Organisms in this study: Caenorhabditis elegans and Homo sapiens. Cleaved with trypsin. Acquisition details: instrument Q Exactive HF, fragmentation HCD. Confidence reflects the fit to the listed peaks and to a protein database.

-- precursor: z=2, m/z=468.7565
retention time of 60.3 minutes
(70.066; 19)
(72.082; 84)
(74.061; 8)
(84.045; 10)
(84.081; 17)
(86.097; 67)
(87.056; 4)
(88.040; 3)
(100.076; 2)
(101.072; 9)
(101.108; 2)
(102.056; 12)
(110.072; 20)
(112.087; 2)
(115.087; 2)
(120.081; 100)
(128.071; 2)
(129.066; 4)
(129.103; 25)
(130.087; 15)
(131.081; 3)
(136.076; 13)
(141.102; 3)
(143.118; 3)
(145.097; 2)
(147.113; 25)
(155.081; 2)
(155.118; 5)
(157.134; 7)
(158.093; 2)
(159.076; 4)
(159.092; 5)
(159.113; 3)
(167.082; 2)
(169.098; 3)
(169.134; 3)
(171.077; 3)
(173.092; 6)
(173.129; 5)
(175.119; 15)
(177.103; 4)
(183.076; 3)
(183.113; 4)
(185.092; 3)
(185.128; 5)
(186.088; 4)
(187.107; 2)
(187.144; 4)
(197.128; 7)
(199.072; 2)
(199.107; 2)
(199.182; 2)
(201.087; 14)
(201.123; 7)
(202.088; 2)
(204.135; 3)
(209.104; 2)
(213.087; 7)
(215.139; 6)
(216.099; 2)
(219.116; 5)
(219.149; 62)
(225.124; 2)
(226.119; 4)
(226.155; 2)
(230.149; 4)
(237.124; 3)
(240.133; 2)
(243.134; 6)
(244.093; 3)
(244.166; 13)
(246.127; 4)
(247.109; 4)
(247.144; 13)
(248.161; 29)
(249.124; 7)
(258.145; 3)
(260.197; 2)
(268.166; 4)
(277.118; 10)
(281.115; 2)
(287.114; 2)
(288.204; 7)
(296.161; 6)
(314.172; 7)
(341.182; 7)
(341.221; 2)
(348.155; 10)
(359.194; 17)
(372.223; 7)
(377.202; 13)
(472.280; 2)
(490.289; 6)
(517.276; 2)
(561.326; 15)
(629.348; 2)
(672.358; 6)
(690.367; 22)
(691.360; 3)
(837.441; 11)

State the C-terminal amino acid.
Lysine (K)

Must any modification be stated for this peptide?
No modifications to list.

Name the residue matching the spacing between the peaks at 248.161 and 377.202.
Taking the difference yields 129.041, in agreement with glutamate (E), residue mass 129.043.

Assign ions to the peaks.
147.113 → y1
248.161 → y2
377.202 → y3
490.289 → y4
561.326 → y5
690.367 → y6
837.441 → y7
247.144 → b2
129.103 → y1-H2O
130.087 → y1-NH3
230.149 → y2-H2O
359.194 → y3-H2O
472.280 → y4-H2O
672.358 → y6-H2O
219.149 → a2
157.134 → int AI-CO
173.092 → int EA-CO
183.076 → int EA-H2O
185.128 → int AI
201.087 → int EA
215.139 → int IE-CO
225.124 → int IE-H2O
243.134 → int IE
249.124 → int FE-CO
277.118 → int FE
296.161 → int EAI-H2O
314.172 → int EAI
348.155 → int FEA
72.082 → V immonium
74.061 → T immonium
84.045 → E-H2O immonium
84.081 → K-NH3 immonium
86.097 → L/I immonium
101.108 → K immonium
102.056 → E immonium
120.081 → F immonium
202.088 → int EA isotope

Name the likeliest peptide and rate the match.
* VFEAIETK, probability 0.99

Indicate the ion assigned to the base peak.
The ion at m/z 120.081 is F immonium, corresponding to the immonium ion of phenylalanine.

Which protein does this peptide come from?
GTP-binding protein (raga-1, Q22743, Caenorhabditis elegans), residues 304 to 311.

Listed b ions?
b2.

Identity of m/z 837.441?
The ion observed at m/z 837.441 is y7. It represents the last 7 residues (FEAIETK), charge 1+.